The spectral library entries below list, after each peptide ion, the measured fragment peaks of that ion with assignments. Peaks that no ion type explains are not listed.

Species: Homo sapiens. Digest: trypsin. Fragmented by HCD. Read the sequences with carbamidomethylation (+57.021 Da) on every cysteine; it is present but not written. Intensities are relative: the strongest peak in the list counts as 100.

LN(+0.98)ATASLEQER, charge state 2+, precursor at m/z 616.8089
145.0971 (14)(internal AT-CO) 155.0817 (7)(internal AT-H2O)
159.0761 (7)(internal AS) 173.0919 (15)(internal AT)
175.1187 (45)(y1) 187.0712 (7)(internal N(+0.98)A)
201.1231 (31)(a2) 229.1180 (88)(b2)
258.1072 (5)(internal EQ) 270.1080 (17)(internal N(+0.98)AT-H2O)
288.1188 (12)(internal N(+0.98)AT) 300.1552 (21)(b3)
304.1606 (7)(y2) 383.1914 (11)(b4-H2O)
401.2030 (7)(b4) 415.1935 (6)(y3-NH3)
432.2198 (21)(y3) 493.7489 (6)(y9-H2O(2+))
561.2624 (35)(y4) 674.3456 (35)(y5)
761.3777 (100)(y6) 814.4015 (7)(y7-H2O)
832.4150 (99)(y7) 915.4487 (5)(y8-H2O)
933.4623 (56)(y8) 986.4833 (5)(y9-H2O)
1004.4993 (41)(y9) 1101.5139 (10)(y10-H2O)
1119.5262 (39)(y10)
How sure: near certain, 99%

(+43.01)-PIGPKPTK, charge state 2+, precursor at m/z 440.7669
127.0867 (14)(internal GP-CO) 129.1024 (46)(y1-H2O)
130.0864 (18)(y1-NH3) 141.0661 (81)(b1)
143.1182 (6)(internal IG-CO) 147.1131 (21)(y1)
155.0818 (11)(internal GP) 171.1131 (2)(internal IG)
181.0975 (2)(internal PT-H2O) 199.1082 (5)(internal PT)
226.1553 (47)(a2) 230.1503 (3)(y2-H2O)
236.1396 (3)(b2-H2O) 248.1608 (10)(y2)
254.1503 (22)(b2) 268.1660 (5)(internal IGP)
283.1769 (32)(a3) 311.1719 (6)(b3)
314.1949 (5)(y6(2+)) 327.2030 (16)(y3-H2O)
345.2136 (81)(y3) 370.7372 (4)(y7(2+))
380.2299 (3)(internal GPKP) 396.2602 (5)(internal IGPK)
424.2552 (2)(internal PKPT) 455.2986 (3)(y4-H2O)
473.3091 (9)(y4) 552.3502 (4)(y5-H2O)
570.3610 (21)(y5) 609.3723 (14)(y6-H2O)
627.3829 (100)(y6) 722.4553 (4)(y7-H2O)
740.4669 (34)(y7)
How sure: near certain, 99%